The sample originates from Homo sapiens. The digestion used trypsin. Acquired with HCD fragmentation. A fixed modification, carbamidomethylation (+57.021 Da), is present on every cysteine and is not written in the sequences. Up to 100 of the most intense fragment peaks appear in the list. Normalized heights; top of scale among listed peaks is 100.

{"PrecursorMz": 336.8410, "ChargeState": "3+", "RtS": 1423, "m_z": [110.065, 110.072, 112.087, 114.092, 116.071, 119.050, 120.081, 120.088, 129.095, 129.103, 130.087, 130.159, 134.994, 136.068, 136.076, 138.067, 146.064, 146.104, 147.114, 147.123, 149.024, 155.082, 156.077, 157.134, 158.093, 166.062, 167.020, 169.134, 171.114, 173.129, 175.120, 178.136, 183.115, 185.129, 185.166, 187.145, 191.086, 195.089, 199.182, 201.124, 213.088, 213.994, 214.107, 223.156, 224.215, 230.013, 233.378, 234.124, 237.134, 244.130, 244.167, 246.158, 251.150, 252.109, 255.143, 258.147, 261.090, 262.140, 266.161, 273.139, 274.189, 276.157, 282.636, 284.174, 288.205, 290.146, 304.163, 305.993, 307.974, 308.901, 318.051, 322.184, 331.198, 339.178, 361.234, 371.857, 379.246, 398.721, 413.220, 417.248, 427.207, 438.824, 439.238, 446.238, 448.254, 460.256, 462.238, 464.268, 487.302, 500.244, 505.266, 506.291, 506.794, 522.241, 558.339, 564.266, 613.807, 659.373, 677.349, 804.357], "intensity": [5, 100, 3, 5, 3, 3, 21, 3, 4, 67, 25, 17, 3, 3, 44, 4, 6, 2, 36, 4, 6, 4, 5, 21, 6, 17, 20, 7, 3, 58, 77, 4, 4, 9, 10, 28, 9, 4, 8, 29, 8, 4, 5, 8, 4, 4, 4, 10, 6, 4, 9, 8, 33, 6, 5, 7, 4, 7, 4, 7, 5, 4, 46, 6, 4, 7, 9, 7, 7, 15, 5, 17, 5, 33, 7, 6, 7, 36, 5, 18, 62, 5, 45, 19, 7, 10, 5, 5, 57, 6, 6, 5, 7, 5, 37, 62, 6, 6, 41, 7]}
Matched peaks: y1 +R (175.12); y2 +D (290.15); y3 +H (427.21); y3^2+ (214.11); y4 +H (564.27); y4^2+ (282.64); y5 +L (677.35); y5^2+ (339.18); y7^2+ +SI (439.24); y1-NH3 (158.09); a2 (191.09); immonium H (110.07); immonium R-NH3 (112.09)
Best candidate: MSILHHDR
Assignment confidence: 0.99
Lower-ranked matches: nothing close
Formula: C42H69N15O12S
Calculated mass: 1007.4971 Da
Mass error: +4.0 ppm
Source protein: Centriolar coiled-coil protein of 110 kDa (CCP110, O43303)
Residues whose order the peaks leave open: S2-I3